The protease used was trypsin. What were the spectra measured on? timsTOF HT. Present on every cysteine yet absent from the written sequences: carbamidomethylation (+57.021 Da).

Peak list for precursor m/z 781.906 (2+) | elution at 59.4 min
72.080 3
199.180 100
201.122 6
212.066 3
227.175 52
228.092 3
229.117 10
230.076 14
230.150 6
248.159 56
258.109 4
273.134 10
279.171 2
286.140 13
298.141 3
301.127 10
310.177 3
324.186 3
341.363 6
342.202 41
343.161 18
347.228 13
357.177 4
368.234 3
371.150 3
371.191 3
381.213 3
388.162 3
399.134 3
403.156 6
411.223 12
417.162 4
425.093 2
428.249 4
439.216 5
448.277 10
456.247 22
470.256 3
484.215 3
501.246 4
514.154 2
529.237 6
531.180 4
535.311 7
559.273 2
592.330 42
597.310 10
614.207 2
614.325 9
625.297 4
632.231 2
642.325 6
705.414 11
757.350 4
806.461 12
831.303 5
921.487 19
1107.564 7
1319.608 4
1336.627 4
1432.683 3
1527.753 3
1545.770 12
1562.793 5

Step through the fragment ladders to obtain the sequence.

Precursor record: m/z 781.906 | charge 2+ | neutral mass 1561.797 Da.

The y-ion series, read from the C-terminus, with a start of 19.018 (water plus a proton):
y2 248.159: +229.141 = perhaps K + T (order unknown)
y3 347.228: +99.069 = V
y4 448.277: +101.049 = T
y5 535.311: +87.034 = S
y6 592.330: +57.019 = G
y7 705.414: +113.084 = L/I
y8 806.461: +101.047 = T
y9 921.487: +115.026 = D
y10 1107.564: +186.077 = W
y12 1336.627: +229.063 = perhaps D + N (order unknown)
From: last y ion; to: whole peptide (MH+); difference: 226.18 = a mass that would fit L/I + L/I

b ions in order from the N-terminus, measured from a proton (1.007):
b2 227.175: +226.168 = a mass that would fit L/I + L/I
b3 342.202: +115.027 = D
b4 456.247: +114.045 = N
b5 642.325: +186.078 = W
b6 757.350: +115.025 = D

Result: [gap 226.168]DNWDTLGSTV[gap 229.141], incomplete where a mass is shown. L stands for leucine or isoleucine, which have the same mass.

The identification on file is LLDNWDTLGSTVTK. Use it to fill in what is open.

LL accounts for the 226.168 gap (calc. 226.168).
TK accounts for the 229.141 gap (calc. 229.143).
Peptide mass: 1561.799 Da (calculated).

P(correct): 99%
Identified fragments: [(248.16, "y2"), (347.23, "y3"), (448.28, "y4"), (535.31, "y5"), (592.33, "y6"), (705.41, "y7"), (806.46, "y8"), (921.49, "y9"), (1107.56, "y10"), (1336.63, "y12"), (227.18, "b2"), (342.20, "b3"), (456.25, "b4"), (642.33, "b5"), (757.35, "b6"), (230.15, "y2-18"), (1319.61, "y12-17"), (1432.68, "y13-17"), (439.22, "b4-17"), (625.30, "b5-17"), (199.18, "a2"), (428.25, "a4"), (614.33, "a5"), (201.12, "internal TV"), (229.12, "internal LD"), (230.08, "internal DN"), (273.13, "internal NW-28"), (301.13, "internal NW"), (343.16, "internal LDN"), (529.24, "internal LDNW"), (531.18, "internal DNWD"), (72.08, "V immonium")]